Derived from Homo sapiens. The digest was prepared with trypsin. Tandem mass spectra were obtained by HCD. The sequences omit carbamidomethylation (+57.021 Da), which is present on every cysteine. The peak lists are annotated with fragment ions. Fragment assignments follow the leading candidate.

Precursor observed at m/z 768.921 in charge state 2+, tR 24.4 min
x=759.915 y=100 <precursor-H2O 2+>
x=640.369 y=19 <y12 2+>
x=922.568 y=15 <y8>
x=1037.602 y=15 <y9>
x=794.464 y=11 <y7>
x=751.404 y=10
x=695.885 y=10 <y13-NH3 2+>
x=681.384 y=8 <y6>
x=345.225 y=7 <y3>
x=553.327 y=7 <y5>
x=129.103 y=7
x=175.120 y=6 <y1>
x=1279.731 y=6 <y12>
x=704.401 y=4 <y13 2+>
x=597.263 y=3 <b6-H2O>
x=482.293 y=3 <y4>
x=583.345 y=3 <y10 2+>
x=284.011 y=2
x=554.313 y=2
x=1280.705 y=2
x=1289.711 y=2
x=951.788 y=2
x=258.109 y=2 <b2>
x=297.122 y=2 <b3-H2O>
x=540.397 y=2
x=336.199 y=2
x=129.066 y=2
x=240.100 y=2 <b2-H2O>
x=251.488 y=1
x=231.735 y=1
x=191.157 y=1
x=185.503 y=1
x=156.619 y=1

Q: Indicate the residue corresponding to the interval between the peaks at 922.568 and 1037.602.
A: The residue matching the gap of 115.034 is aspartate (D), residue mass 115.027.

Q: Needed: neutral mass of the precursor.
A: Computed: 1535.827 Da. Method: (m/z − 1.00728) × 2.

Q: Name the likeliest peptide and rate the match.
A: {"EQGGKDKLQAHGIR": "confident, 99%"}

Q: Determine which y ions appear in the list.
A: y1, y3, y4, y5, y6, y7, y8, y9, y10, y12 and y13.

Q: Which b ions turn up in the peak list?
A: b2.

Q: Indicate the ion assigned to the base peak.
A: That's precursor-H2O 2+ at m/z 759.915, in other words the whole peptide after loss of water.

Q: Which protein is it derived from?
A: Uridine 5'-monophosphate synthase (UMPS, P11172), residues 156 to 169.